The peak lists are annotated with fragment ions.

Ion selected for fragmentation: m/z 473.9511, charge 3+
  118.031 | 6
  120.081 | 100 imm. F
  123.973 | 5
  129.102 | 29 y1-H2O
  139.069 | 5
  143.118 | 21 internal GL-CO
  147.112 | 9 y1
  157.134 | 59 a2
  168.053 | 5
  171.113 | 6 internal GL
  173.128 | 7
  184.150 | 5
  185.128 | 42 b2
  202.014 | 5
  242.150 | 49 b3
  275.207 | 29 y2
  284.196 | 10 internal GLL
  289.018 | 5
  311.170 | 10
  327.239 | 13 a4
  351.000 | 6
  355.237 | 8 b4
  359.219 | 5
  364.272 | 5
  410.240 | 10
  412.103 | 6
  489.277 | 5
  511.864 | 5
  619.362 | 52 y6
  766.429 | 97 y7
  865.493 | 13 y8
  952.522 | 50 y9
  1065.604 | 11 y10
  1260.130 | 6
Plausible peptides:
* LAGLLSVFGGMVKK 99%
Mods: none
Elemental formula: C66H114N16O16S
Intensity explained: 86%
Cleavages seen: 9 of 13
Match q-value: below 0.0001
Protein match: Putative polyketide cyclase/dehydrase (NVIE_011330, A0A060HFH4)
Order not shown by the fragments: L1-A2, G9-V12

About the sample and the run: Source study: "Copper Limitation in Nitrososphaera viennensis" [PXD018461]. This sample is of Nitrososphaera viennensis EN76 origin. Experimental condition: strain: EN76; material: cells; treatment: copper limitation (TETA chelator); time: 13 days; extract: TRIzol protein extract. The peptides result from digestion with trypsin. MS used: Q Exactive Plus. The peak lists were processed by MaxQuant, which moves fragments of known charge to their 1+ m/z.